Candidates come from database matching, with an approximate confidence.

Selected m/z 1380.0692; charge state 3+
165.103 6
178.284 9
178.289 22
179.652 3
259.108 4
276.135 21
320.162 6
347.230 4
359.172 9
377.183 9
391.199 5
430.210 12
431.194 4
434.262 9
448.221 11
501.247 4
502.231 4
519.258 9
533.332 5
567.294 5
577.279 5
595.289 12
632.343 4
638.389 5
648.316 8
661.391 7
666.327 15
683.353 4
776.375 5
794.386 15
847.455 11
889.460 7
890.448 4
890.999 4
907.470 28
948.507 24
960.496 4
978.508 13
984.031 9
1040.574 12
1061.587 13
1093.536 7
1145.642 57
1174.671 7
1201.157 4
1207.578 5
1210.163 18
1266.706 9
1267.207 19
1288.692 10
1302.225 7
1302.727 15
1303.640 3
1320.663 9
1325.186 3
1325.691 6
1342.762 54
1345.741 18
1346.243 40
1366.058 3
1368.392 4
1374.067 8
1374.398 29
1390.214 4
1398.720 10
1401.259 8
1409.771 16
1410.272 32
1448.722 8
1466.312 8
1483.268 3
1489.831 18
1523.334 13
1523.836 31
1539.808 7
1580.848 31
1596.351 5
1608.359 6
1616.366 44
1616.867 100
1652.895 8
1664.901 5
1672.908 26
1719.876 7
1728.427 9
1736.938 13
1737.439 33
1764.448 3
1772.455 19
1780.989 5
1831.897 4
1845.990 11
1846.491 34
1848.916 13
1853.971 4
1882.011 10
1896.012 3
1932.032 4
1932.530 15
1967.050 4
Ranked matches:
1. FQTAFAQLADNLQSALEPILADKYFPALLTGEQVSSLK (prob. 99%)
Elemental formula: C190H297N45O58 | Precursor mass error: +4.4 ppm | Explained intensity: 90% | Backbone bonds with an ion: 31 of 37 | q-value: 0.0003 | Source protein: Cytidine deaminase (cdd, Q8X648) | Residues: 5-42 | Taxon: Escherichia coli | Measured neutral mass: 4137.186 Da
Fragment annotation: y30++ isotope (1616.867), y21++ (1145.642), y13 (1342.762), y30++ (1616.366), y25++ isotope (1346.243), y34++ isotope (1846.491), y32++ isotope (1737.439), y26++ isotope (1410.272), y28++ isotope (1523.836), y29++ (1580.848), parent-NH3+++ (1374.398), b8 (907.470), y31++ (1672.908), y9 (948.507), b2 (276.135), y33++ (1772.455), y23++ isotope (1267.207), y22++ (1210.163), y14 (1489.831), y25++ (1345.741), y26++ (1409.771), b7 (794.386), y36++ isotope (1932.530), y24++ isotope (1302.727), b6 (666.327), y32++ (1736.938), y10 (1061.587), b9 (978.508), b17 (1848.916), y28++ (1523.334), b4-H2O (430.210), b5 (595.289), y19++ (1040.574), b4 (448.221), y8 (847.455), y34++ (1845.990), b25++ (1398.720), y4 (434.262), b12 (1320.663), y23++ (1266.706), b3 (377.183), y32-NH3++ (1728.427), y18++ (984.031), b3-H2O (359.172), y26-NH3++ (1401.259), parent-H2O+++ (1374.067), y27++ (1466.312), y15 (1652.895), b13 (1448.722), b6-H2O (648.316), y6 (661.391), b10 (1093.536), b16 (1719.876), y24++ (1302.225), y11 (1174.671), b8-H2O (889.460), b24++ isotope (1325.691), internal TAF (320.162), internal PILADK (638.389), y5 (533.332), a5 (567.294), b11 (1207.578), y16 (1780.989), b7-H2O (776.375), b5-H2O (577.279), internal TAFA (391.199), y22-H2O++ (1201.157), y16++ (890.999), y36++ (1932.032), b8-NH3 (890.448), b9-H2O (960.496), b25-NH3++ (1390.214), y18 (1967.050), y3 (347.230), b4-NH3 (431.194), b2-NH3 (259.108), b17-NH3 (1831.897), y17 (1896.012), b24++ (1325.186), b12-NH3 (1303.640)

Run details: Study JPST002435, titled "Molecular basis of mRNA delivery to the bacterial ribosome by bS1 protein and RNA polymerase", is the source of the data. Sample: Escherichia coli. The study examines how the 30S ribosomal subunit is recruited to mRNAs by ribosomal protein bS1 and RNA polymerase, combining cryo-EM, single-molecule fluorescence and whole-cell cross-linking mass spectrometry. These runs are peptide size-exclusion fractions of one cross-linked E. coli sample enriched by RNA polymerase (RpoB) pull-down, each injected once or twice. Digestion enzyme: trypsin. How were the spectra acquired? On Orbitrap Fusion Lumos, using HCD.